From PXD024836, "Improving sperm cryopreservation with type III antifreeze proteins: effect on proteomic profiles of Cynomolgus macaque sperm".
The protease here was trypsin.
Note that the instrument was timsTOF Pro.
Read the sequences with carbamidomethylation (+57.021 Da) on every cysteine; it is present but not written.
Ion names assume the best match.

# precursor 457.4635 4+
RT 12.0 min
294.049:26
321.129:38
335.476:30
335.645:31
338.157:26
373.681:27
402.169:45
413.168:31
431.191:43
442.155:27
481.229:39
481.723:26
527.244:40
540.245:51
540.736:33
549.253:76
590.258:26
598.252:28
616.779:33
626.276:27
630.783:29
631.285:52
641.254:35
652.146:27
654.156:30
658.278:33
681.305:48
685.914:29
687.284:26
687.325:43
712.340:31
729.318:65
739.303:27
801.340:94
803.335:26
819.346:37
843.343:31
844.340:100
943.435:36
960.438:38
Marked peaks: y7-NH3 at 844.34 | y9(2+) at 549.25 | y6-NH3 at 729.32 | y9-H2O(2+) at 540.25 | y11(2+) at 681.31 | int(HTY) at 402.17 | y7(2+) at 431.19 | y8 at 960.44 | y9-NH3(2+) at 540.74 | y5-NH3 at 658.28 | b6-H2O at 712.34 | y10(2+) at 630.78 | y6(2+) at 373.68 | y5(2+) at 338.16
Peptide: SIQHTYHVDANDRDR (almost certain)
Mods: none
Formula: C75H115N27O27
Theoretical neutral mass: 1825.8456 Da
Precursor error: -11.3 ppm
Intensity explained: 42%
Bonds covered: 7 of 14
Peptide ends: one end was not made by the enzyme